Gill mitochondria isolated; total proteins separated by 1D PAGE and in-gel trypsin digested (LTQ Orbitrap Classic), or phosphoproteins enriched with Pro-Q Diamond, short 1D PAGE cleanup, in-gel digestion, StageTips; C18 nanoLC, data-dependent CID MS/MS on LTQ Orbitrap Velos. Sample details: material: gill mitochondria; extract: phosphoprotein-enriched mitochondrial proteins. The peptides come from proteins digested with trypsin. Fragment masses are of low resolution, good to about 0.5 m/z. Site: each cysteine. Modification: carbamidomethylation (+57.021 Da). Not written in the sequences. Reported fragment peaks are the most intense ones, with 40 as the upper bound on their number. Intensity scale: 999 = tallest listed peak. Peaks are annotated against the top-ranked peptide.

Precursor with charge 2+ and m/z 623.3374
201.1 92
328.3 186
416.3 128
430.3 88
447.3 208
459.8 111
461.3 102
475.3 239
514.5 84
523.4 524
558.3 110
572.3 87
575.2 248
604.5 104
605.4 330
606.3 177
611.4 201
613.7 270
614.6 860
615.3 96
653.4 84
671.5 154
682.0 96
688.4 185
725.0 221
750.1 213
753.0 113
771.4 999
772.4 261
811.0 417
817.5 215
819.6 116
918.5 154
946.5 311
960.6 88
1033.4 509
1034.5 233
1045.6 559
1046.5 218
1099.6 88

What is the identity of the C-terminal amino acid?
That is lysine (K).

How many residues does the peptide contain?
The peptide is 11 residues long.

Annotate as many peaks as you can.
461.3: y4, 575.2: y5 +N, 688.4: y6 +L, 817.5: y7 +E, 946.5: y8 +E, 1045.6: y9 +V, 523.4: y9 2+, 201.1: b2 +TV, 558.3: b5 +VEE, 671.5: b6 +L, 1099.6: b10, 653.4: b6-H2O, 614.6: parent-H2O 2+, 1046.5: y9 isotope

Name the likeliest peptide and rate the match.
TVVEELNSNIK [confident, 99%]

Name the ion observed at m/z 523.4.
The peak at m/z 523.4 comes from y9 2+, that is, the last 9 residues (VEELNSNIK), charge 2+.

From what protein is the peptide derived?
Cilia- and flagella-associated protein 43 (CGI_10003145, K1PDE1), residues 1571 to 1581; the same sequence is also encoded elsewhere (other genes: 3).

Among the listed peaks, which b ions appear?
b2, b5, b6 and b10.